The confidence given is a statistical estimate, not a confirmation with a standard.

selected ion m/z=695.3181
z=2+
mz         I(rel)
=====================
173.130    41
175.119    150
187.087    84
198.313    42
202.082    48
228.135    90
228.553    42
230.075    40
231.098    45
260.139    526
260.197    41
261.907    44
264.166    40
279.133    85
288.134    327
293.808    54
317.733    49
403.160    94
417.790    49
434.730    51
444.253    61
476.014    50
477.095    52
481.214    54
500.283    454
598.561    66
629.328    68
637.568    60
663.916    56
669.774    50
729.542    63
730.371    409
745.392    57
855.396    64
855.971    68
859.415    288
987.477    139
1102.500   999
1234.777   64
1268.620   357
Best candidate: TWDQETEPVER
P(correct): 99%
Mods: none; Formula: C59H88N16O23; Calculated monoisotopic mass: 1388.6208 Da; Error: +0.6 ppm; Explained intensity: 65%; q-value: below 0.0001
Identified fragments: 175.12 -> y1, 231.10 -> internal-ET, 260.14 -> a2, 288.13 -> b2, 403.16 -> b3, 500.28 -> y4, 629.33 -> y5, 730.37 -> y6, 859.42 -> y7, 987.48 -> y8, 1102.50 -> y9

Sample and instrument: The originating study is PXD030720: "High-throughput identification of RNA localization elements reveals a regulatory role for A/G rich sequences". Origin (species): Mus musculus. Sample details: material: RNA pull-down eluate from differentiated neuronal cell lysate; extract: desthiobiotinylated RNA affinity purification. The protease here was trypsin. Analysis was carried out on Q Exactive HF. These are deconvoluted peaks, so an ion of higher charge, the precursor included, can appear at its 1+ m/z.